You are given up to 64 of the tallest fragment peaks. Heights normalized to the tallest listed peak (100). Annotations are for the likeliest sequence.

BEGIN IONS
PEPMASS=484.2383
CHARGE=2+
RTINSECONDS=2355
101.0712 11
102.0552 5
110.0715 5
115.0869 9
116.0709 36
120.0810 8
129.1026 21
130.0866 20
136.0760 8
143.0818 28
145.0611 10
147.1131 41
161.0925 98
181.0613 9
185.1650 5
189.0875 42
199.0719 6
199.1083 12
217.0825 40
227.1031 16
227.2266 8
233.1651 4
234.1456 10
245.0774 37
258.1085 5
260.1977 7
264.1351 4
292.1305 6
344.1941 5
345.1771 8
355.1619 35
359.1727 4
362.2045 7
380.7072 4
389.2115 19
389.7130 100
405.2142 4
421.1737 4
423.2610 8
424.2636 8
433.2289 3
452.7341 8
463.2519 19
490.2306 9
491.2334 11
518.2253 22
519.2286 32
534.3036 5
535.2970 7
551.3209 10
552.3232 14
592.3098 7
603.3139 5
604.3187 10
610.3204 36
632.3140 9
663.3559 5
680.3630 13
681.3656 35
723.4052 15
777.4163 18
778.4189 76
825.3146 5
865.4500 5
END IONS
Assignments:
147.11: y1
234.15: y2
362.20: y3
463.25: y4
610.32: y5
723.41: y6
245.08: b2
129.10: y1-H2O
130.09: y1-NH3
344.19: y3-H2O
345.18: y3-NH3
592.31: y5-H2O
217.08: a2
101.07: imm Q
102.06: imm E
120.08: imm F
Top candidate: DEIFTQSK
Probability correct: 90%
Elemental formula: C42H66N10O16
Monoisotopic mass: 966.4658 Da
Matched intensity: 26%
Cleavages seen: 6 of 7
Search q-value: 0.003
Protein match: Myosin-10 isoform X1 (myh10, A0A8M3BA62)
Species: Danio rerio
Observed mass: 966.462 Da

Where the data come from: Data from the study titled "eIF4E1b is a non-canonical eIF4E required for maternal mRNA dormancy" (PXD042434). In terms of species, the sample is from Danio rerio. The digest was prepared with trypsin. Precursor fragmentation: HCD.